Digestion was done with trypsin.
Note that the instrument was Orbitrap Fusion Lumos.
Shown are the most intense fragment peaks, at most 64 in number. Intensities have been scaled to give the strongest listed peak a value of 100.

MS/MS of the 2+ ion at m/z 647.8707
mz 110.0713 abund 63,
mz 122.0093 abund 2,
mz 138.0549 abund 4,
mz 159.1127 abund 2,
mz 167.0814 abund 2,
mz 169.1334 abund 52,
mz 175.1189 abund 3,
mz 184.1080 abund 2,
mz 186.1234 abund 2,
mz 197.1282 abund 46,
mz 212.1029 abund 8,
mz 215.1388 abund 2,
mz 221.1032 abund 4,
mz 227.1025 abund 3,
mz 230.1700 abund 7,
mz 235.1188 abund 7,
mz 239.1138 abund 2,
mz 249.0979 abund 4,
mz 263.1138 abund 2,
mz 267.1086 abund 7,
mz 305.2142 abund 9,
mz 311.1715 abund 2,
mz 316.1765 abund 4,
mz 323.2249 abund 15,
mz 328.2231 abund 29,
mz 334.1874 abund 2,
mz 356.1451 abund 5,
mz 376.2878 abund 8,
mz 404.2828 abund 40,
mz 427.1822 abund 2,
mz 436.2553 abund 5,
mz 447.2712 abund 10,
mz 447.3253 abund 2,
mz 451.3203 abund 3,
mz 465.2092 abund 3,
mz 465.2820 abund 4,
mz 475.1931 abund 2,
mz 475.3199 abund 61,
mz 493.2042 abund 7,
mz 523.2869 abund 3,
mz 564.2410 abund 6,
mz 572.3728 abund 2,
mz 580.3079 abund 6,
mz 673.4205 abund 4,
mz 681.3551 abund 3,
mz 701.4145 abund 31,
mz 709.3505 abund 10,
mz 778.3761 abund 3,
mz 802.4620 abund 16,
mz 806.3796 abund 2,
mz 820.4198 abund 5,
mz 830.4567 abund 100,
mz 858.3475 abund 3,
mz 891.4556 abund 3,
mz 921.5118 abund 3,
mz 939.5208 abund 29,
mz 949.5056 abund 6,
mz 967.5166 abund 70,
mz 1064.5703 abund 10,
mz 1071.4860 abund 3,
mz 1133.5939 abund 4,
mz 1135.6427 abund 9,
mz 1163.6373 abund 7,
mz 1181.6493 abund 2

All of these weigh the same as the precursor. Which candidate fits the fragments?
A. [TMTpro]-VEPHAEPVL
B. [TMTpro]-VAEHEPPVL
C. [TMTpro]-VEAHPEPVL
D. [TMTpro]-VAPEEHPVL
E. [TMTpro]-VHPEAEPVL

D fits best. Count of matched b and y ions: 6 for A, 8 for B, 6 for C, 12 for D and 6 for E.

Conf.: firm, 99%
Ion assignments: 110.0713 = Imm-H, 169.1334 = internal-PV-CO, 197.1282 = internal-PV, 227.1025 = internal-PE, 235.1188 = internal-HP, 239.1138 = internal-EH-CO, 249.0979 = internal-EH-H2O, 267.1086 = internal-EH, 305.2142 = tag ion, 328.2231 = y3, 334.1874 = internal-HPV, 356.1451 = internal-PEE, 376.2878 = a1, 404.2828 = b1, 427.1822 = internal-APEE, 447.2712 = y4-H2O, 447.3253 = a2, 465.2820 = y4, 475.3199 = b2, 493.2042 = internal-PEEH, 572.3728 = b3, 673.4205 = a4, 701.4145 = b4, 802.4620 = a5, 820.4198 = y7, 830.4567 = b5, 891.4556 = y8, 939.5208 = a6, 949.5056 = b6-H2O, 967.5166 = b6, 1064.5703 = b7, 1135.6427 = a8, 1163.6373 = b8